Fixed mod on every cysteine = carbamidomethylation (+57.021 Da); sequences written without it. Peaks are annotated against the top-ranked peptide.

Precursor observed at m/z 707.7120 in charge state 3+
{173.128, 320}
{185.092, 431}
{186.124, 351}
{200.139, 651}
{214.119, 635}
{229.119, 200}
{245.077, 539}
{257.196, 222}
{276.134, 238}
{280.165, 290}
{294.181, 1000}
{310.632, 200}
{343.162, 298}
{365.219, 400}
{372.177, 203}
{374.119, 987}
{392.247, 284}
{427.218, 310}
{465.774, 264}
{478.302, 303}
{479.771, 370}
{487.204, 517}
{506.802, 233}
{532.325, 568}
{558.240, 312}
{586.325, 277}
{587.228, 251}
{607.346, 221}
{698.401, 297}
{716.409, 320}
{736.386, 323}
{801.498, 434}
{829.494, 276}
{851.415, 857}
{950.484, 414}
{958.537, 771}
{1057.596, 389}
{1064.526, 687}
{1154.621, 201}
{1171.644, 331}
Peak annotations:
| m/z | ion |
|---|---|
| 294.181 | y2 |
| 365.219 | y3 |
| 478.302 | y4 |
| 607.346 | y5 |
| 736.386 | y6 |
| 851.415 | y7 |
| 950.484 | y8 |
| 1064.526 | y9 |
| 257.196 | b2 |
| 532.325 | b4 |
| 716.409 | b6 |
| 829.494 | b7 |
| 958.537 | b8 |
| 479.771 | b8^2 |
| 1057.596 | b9 |
| 1171.644 | b10 |
| 586.325 | b10^2 |
| 698.401 | b6-H2O |
| 1154.621 | b10-NH3 |
| 801.498 | a7 |
| 185.092 | int. PS |
| 186.124 | int. VN-CO |
| 200.139 | int. AK |
| 214.119 | int. VN |
| 229.119 | int. EV |
| 245.077 | int. DE |
| 276.134 | int. QF |
| 343.162 | int. EVN |
| 372.177 | int. EEL |
| 374.119 | int. DEE |
| 427.218 | int. PSIE |
| 487.204 | int. DEEL |
Best hit: KKQFPSIEVNVDEELAKF (0.99)
PTMs: none
Chemical formula: C97H153N23O30
Calculated monoisotopic mass: 2120.1154 Da
Precursor mass error: -0.6 ppm
Intensity explained: 87%
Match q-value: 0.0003
From protein: Adenylosuccinate synthetase (adss-1, P91134)
Residues: 202-219
Organism: Caenorhabditis elegans
Stretches of unproven order: Q3-F4, P5-S6, K17-F18

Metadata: Sample species: Caenorhabditis elegans. Experimental condition: strain: syp-4::ha(ie29); gfp::cosa-1(meIs8); genotype: HA-tagged SYP-4, GFP-tagged COSA-1; material: meiotic nuclei from germline; time: young adult (48 hours after L1); medium: peptone-enriched nematode growth medium with E. coli OP50; treatment: bait: anti-HA antibody (SYP-4::HA); extract: anti-HA immunoprecipitation, in-gel digestion. Protein digestion was performed with chymotrypsin.